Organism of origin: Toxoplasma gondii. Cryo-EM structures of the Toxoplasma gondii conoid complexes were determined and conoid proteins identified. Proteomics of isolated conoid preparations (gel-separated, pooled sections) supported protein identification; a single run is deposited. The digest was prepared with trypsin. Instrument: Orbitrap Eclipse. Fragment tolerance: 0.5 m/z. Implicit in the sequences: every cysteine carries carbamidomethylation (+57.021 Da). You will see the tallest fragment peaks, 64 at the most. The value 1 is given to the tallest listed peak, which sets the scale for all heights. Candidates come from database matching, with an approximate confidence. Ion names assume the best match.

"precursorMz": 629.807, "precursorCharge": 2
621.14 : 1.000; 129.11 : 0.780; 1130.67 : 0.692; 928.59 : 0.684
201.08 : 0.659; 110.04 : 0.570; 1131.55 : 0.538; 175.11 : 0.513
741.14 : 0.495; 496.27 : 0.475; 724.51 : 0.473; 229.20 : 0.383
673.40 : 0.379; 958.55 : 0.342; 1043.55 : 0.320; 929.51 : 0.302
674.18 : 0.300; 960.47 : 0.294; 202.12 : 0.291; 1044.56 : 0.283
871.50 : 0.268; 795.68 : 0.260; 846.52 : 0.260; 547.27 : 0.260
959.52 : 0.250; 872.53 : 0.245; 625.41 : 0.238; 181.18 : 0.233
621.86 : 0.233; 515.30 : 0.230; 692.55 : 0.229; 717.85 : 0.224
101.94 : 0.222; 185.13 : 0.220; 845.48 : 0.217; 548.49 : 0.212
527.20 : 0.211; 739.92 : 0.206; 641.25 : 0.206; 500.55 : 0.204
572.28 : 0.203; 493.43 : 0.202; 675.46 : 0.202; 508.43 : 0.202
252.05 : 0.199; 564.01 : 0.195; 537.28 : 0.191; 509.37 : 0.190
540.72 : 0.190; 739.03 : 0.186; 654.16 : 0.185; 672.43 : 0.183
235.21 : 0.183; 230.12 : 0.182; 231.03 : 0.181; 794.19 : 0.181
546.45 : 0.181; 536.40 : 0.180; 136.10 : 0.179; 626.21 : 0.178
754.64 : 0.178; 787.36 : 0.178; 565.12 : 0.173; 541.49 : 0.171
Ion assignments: 175.11 is y(1); 496.27 is y(4); 625.41 is y(5); 724.51 is y(6); 871.50 is y(7); 928.59 is y(8); 1043.55 is y(9); 1130.67 is y(10); 621.14 is parent-H2O 2+; 929.51 is y(8) isotope; 1131.55 is y(10) isotope
Possible identities: {"KSDGFVESFSR": 0.99}
Molecular formula: C55H83N15O19
Bonds covered: 8 of 10
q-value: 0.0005
Taxon: Toxoplasma gondii
Neutral mass: 1257.599 Da
Order not fixed by the main ion series: S8-S10